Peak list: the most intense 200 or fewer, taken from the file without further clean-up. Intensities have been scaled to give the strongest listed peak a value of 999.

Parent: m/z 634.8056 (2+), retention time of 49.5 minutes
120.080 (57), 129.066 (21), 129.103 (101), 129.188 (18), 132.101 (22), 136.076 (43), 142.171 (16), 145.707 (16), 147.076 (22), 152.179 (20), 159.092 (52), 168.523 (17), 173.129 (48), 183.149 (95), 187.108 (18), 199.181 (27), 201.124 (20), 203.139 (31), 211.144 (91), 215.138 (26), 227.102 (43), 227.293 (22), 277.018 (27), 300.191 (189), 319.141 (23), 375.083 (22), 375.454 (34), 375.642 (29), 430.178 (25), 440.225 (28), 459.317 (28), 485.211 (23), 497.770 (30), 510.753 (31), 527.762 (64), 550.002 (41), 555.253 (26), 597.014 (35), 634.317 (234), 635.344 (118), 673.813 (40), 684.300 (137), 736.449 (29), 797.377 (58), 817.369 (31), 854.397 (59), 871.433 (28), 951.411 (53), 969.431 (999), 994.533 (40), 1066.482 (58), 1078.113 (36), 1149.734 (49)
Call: RGPEDEIGDPLA
Estimated confidence: 0.99
Modifications: none
Elemental formula: C53H85N15O21
Calculated mass: 1267.6044 Da
Intensity explained: 55%
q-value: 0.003
Source protein: Prolow-density lipoprotein receptor-related protein 1 (LRP1, Q07954)
Location: 4533-4544
Protein's organism: Homo sapiens
Precursor neutral mass: 1267.597 Da
Order not shown by the fragments: R1-E4, L11-A12
Peaks accounted for: 969.431 -> b9; 300.191 -> y3; 684.300 -> b6; 183.149 -> int(PL-CO); 211.144 -> int(PL); 854.397 -> b8; 1066.482 -> b10; 797.377 -> b7; 951.411 -> b9-H2O; 227.102 -> int(PE); 203.139 -> y2; 440.225 -> b4; 555.253 -> b5; 485.211 -> b9++

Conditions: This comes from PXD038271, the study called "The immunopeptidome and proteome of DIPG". Material from Homo sapiens was analysed. These peptides were analyzed without prior protease digestion.